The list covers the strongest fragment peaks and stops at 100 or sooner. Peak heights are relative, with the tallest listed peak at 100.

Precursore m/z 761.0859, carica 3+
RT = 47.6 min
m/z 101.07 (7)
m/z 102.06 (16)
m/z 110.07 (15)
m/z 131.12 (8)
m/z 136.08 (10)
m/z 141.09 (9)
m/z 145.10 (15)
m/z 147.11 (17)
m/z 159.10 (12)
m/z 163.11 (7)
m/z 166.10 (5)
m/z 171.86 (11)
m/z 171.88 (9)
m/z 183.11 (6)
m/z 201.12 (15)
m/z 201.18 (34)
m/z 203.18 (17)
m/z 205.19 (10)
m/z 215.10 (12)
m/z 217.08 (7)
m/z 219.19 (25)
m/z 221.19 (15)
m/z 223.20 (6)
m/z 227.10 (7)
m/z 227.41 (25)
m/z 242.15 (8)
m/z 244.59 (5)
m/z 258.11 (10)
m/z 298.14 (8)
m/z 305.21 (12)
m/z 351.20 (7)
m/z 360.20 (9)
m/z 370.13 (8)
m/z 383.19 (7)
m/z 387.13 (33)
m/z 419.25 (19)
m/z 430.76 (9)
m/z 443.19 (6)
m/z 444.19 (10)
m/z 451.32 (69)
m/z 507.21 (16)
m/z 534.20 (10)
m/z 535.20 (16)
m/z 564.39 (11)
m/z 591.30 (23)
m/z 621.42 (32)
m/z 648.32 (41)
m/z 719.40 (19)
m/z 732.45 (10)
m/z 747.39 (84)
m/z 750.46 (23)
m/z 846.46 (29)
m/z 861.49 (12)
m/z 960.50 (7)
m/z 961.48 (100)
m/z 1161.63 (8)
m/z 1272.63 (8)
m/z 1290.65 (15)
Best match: (+304.21)-NGDGVVDISELQEGLK(+304.21) [almost certain]
Formula: C84[13C]14H165N25[15N]2O34 | Precursor error: -2.8 ppm | Bond coverage: 10 of 15 | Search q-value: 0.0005 | Measured neutral mass: 2280.236 Da
Peak annotations: 101.07 (imm Q), 102.06 (imm E), 215.10 (int VD), 242.15 (int LQ), 305.21 (whole tag), 419.25 (b_1), 430.76 (y_5-H2O++), 451.32 (y_1), 591.30 (b_3), 621.42 (y_3), 648.32 (b_4), 719.40 (a_5), 732.45 (y_4-H2O), 747.39 (b_5), 750.46 (y_4), 846.46 (b_6), 861.49 (y_5-NH3), 961.48 (b_7), 1272.63 (b_10-H2O), 1290.65 (b_10)

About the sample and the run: The sample was obtained from Capra hircus. The sample: strain: Anhui white goat; material: ovary; itraq mix: prepubertal and pubertal ovaries. The proteins were cleaved with trypsin. Acquisition was done on Q Exactive HF.